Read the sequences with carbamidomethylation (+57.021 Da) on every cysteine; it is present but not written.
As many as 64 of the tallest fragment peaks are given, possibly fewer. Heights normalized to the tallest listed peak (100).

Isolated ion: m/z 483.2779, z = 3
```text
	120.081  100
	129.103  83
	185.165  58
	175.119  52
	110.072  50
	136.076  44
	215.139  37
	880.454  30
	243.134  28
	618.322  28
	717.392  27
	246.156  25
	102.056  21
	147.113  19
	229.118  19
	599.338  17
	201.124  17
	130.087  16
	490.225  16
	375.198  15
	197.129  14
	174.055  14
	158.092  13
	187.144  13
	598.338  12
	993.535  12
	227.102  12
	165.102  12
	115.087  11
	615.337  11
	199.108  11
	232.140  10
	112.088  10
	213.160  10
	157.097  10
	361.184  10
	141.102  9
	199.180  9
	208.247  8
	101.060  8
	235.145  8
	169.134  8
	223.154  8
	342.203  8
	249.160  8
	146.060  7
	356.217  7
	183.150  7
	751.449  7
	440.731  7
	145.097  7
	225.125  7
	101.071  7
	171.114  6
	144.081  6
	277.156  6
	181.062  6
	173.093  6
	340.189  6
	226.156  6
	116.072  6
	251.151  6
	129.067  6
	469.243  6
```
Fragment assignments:
immonium E 102.056
immonium R-NH3 112.088
immonium Y 136.076
y1-NH3 158.092
y1 175.119
a2 185.165
b2 213.160
y2 246.156
b3 342.203
int. ELL 356.217
y3 375.198
y7^2 440.731
y4 490.225
y5 618.322
y6 717.392
y7 880.454
y8 993.535
Candidate: LVELLYVKDEAR
Chance of being right: 99%
Calculated monoisotopic mass: 1446.8082 Da
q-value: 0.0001
Organism: Neurospora crassa
Order taken from the database: L1-V2

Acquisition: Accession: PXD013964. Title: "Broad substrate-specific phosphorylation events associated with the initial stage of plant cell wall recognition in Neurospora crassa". The sample was taken from Neurospora crassa. Proteins were proteolysed with trypsin. Instrument = Q Exactive.